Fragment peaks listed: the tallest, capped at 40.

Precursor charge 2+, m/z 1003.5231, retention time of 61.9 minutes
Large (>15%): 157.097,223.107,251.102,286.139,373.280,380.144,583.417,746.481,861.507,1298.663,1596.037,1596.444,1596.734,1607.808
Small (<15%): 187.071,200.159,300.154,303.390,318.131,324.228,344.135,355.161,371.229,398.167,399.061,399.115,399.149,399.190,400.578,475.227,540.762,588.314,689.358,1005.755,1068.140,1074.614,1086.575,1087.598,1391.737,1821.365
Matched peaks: {"y3": 373.280, "y5": 583.417, "y6": 746.481, "y7": 861.507, "y9": 1074.614, "y12": 1391.737, "y14": 1607.808, "b2": 157.097, "b3": 286.139, "internal GEI": 300.154, "internal SET": 318.131, "internal PIL": 324.228}
Top candidate: VGEISETSENVDYPILIK (99%)
Modifications: none
Formula: C89H144N20O32
Calculated monoisotopic mass: 2005.0256 Da
Matched intensity: 42%
Cleavages seen: 9 of 17
Protein: L-2-hydroxyglutarate dehydrogenase, mitochondrial (G4LWL6)
Taxon: Schistosoma mansoni

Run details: organism=Schistosoma mansoni. The sample: material: esophageal fragment of adult worm; time: adult, 45 days after mouse infection. Digestion was done with trypsin. Instrument = Q Exactive HF.